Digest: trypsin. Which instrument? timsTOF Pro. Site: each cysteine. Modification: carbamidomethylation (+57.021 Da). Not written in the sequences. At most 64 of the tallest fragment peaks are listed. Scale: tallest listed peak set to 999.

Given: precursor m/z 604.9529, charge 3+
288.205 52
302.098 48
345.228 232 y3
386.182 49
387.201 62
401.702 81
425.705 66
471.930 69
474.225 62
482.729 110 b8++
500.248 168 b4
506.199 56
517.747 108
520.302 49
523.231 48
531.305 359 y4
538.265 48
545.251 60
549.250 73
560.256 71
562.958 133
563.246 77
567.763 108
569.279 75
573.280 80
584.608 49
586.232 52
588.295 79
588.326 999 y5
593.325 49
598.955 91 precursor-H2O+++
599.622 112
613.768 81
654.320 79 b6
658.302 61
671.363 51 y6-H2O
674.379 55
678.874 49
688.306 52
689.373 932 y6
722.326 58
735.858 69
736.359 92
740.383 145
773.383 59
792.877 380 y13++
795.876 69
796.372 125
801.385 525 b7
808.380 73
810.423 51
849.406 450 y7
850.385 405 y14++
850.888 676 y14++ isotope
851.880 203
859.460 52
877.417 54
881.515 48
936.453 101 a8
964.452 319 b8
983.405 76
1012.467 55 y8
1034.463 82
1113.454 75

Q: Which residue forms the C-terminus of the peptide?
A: Arginine, i.e. R.

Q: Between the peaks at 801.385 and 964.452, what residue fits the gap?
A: The step is 163.067; tyrosine (Y) has residue mass 163.063 and matches it.

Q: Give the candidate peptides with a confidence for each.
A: IDDRPGFYCTGWIGR
ID confidence: near certain, 99%
Other possibilities: nothing close